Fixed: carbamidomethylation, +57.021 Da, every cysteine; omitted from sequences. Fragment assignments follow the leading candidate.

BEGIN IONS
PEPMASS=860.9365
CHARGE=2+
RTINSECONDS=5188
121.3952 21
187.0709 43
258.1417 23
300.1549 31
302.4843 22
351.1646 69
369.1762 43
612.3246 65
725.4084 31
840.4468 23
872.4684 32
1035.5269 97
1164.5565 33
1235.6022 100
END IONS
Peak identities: 612.3246 y6 | 725.4084 y7 | 872.4684 y8 | 1035.5269 y9 | 1164.5565 y10 | 1235.6022 y11 | 187.0709 b2 | 300.1549 b3 | 369.1762 b4-H2O | 258.1417 int. GLS
Shortlist: {"EGLSVAEYFIATHGAR": "99%"}
Modified residues: none
Elemental formula: C77H117N21O24
Precursor error: +0.2 ppm
Share of listed intensity explained: 79%
Cleavages seen: 8 of 15
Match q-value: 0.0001
Observed mass: 1719.858 Da
Order not fixed by the main ion series: E1-G2, S4-V5, A11-R16

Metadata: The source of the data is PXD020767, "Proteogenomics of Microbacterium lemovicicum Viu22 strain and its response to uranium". Sample origin: Microbacterium sp. LEw-1055. Proteins separated by SDS-PAGE, bands sliced and digested with trypsin; peptides analysed by nanoLC-MS/MS on a Q Exactive HF with a 180-min gradient. Conditions of this sample: strain: Viu22. The proteins were cleaved with trypsin. These spectra were measured on Q Exactive HF.